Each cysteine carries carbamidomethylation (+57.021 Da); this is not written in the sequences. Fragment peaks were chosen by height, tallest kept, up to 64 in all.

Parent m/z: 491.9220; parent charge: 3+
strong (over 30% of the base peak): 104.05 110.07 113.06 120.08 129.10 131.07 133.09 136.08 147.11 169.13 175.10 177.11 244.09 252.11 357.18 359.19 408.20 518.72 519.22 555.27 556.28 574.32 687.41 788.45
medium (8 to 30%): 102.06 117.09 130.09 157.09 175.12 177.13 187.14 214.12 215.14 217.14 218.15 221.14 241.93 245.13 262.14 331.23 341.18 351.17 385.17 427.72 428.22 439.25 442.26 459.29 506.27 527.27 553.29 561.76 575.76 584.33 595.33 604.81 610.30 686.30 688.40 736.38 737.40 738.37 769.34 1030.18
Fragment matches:
m/z 147.11: y1 +K
m/z 218.15: y2 +A
m/z 331.23: y3 +L
m/z 459.29: y4 +Q
m/z 574.32: y5 +D
m/z 687.41: y6 +I
m/z 788.45: y7 +T
m/z 252.11: b2 +HN
m/z 351.17: b3 +V
m/z 408.20: b4 +G
m/z 555.27: b5 +F
m/z 686.30: b6 +M
m/z 129.10: y1-H2O
m/z 130.09: y1-NH3
m/z 442.26: y4-NH3
m/z 553.29: y10-H2O(2+)
m/z 769.34: b7-H2O
m/z 385.17: b7-H2O(2+)
m/z 527.27: a5
m/z 187.14: internal TI-CO
m/z 214.12: internal NV
m/z 215.14: internal TI
m/z 244.09: internal DQ
m/z 357.18: internal IDQ
m/z 428.22: internal DQLA
m/z 104.05: immonium M
m/z 110.07: immonium H
m/z 120.08: immonium F
Match: HNVGFMTIDQLAK, near certain, 99%
Modifications: none
Molecular formula: C65H104N18O19S
Monoisotopic mass: 1472.7446 Da
Error: -0.3 ppm
Bonds covered: 11 of 12
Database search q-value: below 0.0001
Taxon: Bacillus atrophaeus
Precursor neutral mass: 1472.744 Da

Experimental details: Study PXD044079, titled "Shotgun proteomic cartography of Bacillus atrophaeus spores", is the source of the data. Origin (species): Bacillus atrophaeus ATCC 9372. Experimental condition: strain: ATCC 9372; material: spores; extract: SDS-PAGE single band, trypsin digest. Peptides were produced with trypsin as the protease. The mass spectrometer was Q Exactive HF.